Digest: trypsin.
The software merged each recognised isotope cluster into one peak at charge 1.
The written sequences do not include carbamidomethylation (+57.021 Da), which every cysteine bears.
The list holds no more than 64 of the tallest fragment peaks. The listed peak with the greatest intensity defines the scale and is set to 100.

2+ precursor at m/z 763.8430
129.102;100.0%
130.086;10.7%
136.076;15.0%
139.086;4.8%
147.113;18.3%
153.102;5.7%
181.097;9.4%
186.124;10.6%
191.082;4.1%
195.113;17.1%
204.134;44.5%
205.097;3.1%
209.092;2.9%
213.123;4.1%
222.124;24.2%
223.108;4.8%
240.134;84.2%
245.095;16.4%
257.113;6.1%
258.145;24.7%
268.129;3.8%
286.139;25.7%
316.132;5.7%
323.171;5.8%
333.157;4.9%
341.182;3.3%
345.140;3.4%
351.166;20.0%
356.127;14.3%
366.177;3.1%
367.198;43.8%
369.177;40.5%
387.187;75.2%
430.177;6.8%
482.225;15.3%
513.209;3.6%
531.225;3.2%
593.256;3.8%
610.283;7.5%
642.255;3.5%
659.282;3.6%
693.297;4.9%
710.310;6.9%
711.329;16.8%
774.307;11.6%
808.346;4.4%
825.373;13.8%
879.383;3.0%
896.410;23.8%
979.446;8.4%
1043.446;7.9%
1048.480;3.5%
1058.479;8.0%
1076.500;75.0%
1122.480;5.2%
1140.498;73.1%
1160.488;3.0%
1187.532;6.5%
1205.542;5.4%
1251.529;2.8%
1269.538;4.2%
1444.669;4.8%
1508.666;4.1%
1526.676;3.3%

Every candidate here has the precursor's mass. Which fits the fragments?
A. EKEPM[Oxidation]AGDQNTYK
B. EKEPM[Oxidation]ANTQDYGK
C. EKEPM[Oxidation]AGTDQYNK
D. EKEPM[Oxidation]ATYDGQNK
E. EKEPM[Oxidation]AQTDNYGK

B, peptide EKEPM[Oxidation]ANTQDYGK. b and y ion matches: 8 for A, 14 for B, 8 for C, 8 for D and 11 for E.

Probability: 0.99
Annotation: 147.113 y(1)+, 204.134 y(2)+, 367.198 y(3)+, 482.225 y(4)+, 610.283 y(5)+, 711.329 y(6)+, 825.373 y(7)+, 896.410 y(8)+, 1043.446 y(9)+, 1140.498 y(10)+, 1269.538 y(11)+, 258.145 b(2)+, 387.187 b(3)+, 1160.488 b(10)+, 129.102 y(1)-H2O+, 130.086 y(1)-NH3+, 186.124 y(2)-H2O+, 593.256 y(5)-NH3+, 808.346 y(7)-NH3+, 879.383 y(8)-NH3+, 979.446 y(9)-CH4SO+, 1076.500 y(10)-CH4SO+, 1122.480 y(10)-H2O+, 1205.542 y(11)-CH4SO+, 1251.529 y(11)-H2O+, 240.134 b(2)-H2O+, 369.177 b(3)-H2O+, 1526.676 precursor+, 245.095 int. PM[Oxidation], 316.132 int. PM[Oxidation]A, 345.140 int. TQD, 430.177 int. PM[Oxidation]AN, 531.225 int. PM[Oxidation]ANT, 659.282 int. PM[Oxidation]ANTQ, 136.076 imm Y